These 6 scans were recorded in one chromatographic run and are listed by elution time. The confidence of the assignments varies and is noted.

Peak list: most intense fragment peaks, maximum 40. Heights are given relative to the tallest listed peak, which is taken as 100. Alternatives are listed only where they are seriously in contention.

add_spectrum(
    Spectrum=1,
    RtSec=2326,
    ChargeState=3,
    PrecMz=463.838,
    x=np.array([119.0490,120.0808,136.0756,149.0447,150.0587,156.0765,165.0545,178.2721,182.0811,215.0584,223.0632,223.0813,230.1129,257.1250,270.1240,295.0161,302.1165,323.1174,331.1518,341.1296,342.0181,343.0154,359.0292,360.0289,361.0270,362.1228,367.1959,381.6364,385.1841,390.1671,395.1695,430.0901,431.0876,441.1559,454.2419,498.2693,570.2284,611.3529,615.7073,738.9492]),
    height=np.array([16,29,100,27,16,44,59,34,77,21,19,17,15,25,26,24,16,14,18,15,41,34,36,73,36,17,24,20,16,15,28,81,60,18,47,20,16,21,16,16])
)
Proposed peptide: not identified

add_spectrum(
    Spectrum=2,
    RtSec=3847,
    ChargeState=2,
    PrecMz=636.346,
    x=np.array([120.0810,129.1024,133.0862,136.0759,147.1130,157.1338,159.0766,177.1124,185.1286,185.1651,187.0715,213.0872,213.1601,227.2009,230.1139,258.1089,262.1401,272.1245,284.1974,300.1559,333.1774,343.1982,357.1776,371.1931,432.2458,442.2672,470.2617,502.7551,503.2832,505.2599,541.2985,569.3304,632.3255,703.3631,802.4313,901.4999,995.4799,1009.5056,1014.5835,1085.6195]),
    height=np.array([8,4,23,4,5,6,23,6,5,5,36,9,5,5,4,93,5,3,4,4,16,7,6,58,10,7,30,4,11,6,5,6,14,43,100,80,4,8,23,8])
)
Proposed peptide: DAALVVAEAVADK
Probability: 99%
Lower-ranked matches: -
Elemental formula: C55H94N14O20 | Monoisotopic mass: 1270.6769 Da | Cleavages seen: 11 of 12
Identified fragments:
y8: 802.4313
b3: 258.1089
y9: 901.4999
b4: 371.1931
y7: 703.3631
b2: 187.0715
b5: 470.2617
y10: 1014.5835
a2: 159.0766
y3: 333.1774
y6: 632.3255
y5: 503.2832
y4: 432.2458
y11: 1085.6195
a4: 343.1982
a5: 442.2672
b6: 569.3304
internal AVAD: 357.1776
internal AL-CO: 157.1338
y2: 262.1401
internal LV-CO: 185.1651
internal LV: 213.1601
y1: 147.1130
internal AL: 185.1286
y1-H2O: 129.1024
internal ALV: 284.1974
a3: 230.1139
internal VAE: 300.1559
internal AEA: 272.1245

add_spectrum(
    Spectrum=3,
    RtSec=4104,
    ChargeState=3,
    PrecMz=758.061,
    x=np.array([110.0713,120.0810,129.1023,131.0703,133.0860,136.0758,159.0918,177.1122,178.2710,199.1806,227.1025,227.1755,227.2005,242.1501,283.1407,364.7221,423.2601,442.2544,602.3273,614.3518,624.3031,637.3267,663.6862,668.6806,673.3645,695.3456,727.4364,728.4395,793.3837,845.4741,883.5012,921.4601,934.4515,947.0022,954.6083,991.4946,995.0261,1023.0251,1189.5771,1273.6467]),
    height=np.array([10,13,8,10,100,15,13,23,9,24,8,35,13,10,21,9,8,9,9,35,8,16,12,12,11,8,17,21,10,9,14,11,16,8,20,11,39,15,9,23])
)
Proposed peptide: GAVSVQQELDKESGALVDEVAK
Probability: 60%
Lower-ranked matches: -
Identified fragments:
y19++: 1023.0251
y9-H2O: 883.5012
y17-NH3++: 921.4601
y9-H2O++: 442.2544
y1-H2O: 129.1023

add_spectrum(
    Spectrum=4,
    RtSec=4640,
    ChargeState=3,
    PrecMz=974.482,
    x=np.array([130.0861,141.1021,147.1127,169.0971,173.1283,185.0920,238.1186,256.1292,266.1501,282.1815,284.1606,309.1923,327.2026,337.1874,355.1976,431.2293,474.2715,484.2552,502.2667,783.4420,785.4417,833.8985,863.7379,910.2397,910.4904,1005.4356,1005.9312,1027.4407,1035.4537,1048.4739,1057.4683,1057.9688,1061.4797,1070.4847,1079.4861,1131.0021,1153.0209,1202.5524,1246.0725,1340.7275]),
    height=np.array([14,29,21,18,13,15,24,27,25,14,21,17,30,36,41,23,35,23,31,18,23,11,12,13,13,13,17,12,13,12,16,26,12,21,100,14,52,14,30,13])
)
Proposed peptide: no reliable match

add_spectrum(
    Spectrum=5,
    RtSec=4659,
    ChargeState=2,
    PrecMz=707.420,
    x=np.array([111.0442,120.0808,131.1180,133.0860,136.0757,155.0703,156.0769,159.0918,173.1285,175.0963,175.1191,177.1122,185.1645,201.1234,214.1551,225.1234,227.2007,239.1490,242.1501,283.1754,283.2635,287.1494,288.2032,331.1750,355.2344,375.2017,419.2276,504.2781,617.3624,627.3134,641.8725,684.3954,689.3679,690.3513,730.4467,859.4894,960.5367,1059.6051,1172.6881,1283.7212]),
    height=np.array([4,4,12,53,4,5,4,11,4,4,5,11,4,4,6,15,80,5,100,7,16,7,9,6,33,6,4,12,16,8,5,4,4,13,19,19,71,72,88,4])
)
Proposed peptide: IQIVTEIISEIR
Probability: 99%
Lower-ranked matches: -
Elemental formula: C63H112N16O20 | Monoisotopic mass: 1412.8239 Da | Cleavages seen: 9 of 11
Identified fragments:
b2: 242.1501
y10: 1172.6881
y9: 1059.6051
y8: 960.5367
b3: 355.2344
y6: 730.4467
y7: 859.4894
y5: 617.3624
b2-NH3: 225.1234
y4: 504.2781
y2: 288.2032
a2: 214.1551
y11-H2O++: 641.8725
y1: 175.1191
y11-NH3: 1283.7212
internal VT-CO: 173.1285
internal VT: 201.1234
b6: 684.3954

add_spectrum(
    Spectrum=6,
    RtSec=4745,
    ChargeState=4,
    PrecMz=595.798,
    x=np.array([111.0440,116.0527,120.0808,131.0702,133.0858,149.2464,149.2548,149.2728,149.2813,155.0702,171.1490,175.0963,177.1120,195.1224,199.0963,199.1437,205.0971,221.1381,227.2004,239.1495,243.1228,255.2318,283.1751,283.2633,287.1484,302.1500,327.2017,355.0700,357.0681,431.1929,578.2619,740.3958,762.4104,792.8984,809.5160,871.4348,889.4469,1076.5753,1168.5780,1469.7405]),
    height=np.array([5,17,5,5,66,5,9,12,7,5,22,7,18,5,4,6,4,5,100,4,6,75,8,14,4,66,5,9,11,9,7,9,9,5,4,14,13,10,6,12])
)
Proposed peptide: unidentified

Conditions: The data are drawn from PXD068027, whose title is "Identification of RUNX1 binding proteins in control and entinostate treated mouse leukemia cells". The sample was sourced from Mus musculus. Conditions of this sample: strain: CM+ leukemia cells (Cbfb+/56M, Mx1-Cre+), mixed C57BL/6;129S background; material: leukemia cells, nuclear lysate; health: acute myeloid leukemia; treatment: vehicle (DMSO); time: 24 h; extract: anti-RUNX1 immunoprecipitation. The proteins were cleaved with trypsin. Mass spectrometer: Orbitrap Fusion Lumos. Fragmentation method: HCD.